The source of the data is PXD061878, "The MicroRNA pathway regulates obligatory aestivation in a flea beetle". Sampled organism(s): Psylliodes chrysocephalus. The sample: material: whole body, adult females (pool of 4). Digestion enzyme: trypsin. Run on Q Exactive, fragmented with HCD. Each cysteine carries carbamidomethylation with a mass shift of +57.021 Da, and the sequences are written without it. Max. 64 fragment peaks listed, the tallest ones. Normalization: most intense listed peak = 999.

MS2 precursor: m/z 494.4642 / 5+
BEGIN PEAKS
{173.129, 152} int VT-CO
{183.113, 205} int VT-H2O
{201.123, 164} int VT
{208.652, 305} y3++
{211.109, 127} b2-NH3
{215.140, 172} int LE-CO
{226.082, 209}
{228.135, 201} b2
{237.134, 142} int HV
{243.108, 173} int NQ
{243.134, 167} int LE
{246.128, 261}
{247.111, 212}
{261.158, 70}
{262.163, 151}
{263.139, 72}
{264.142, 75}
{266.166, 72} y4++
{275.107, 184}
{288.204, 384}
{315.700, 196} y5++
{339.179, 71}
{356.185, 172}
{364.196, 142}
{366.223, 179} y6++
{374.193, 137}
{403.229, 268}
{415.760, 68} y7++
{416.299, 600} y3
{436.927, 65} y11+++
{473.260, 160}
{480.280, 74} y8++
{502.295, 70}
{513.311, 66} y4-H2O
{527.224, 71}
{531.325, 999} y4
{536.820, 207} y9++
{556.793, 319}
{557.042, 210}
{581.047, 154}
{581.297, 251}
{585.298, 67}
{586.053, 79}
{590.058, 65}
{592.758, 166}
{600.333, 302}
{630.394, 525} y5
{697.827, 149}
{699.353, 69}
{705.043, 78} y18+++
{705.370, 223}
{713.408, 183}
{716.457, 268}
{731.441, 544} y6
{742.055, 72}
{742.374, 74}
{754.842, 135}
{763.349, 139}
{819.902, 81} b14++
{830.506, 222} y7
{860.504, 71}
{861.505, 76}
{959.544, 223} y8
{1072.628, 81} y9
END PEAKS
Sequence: INQNDADKFNHVLEVTVDLRK (99%)
Modifications: none
Chemical formula: C107H174N32O35
Calculated mass: 2467.2819 Da
Cleavages seen: 10 of 20
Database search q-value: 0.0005
Species: Psylliodes chrysocephalus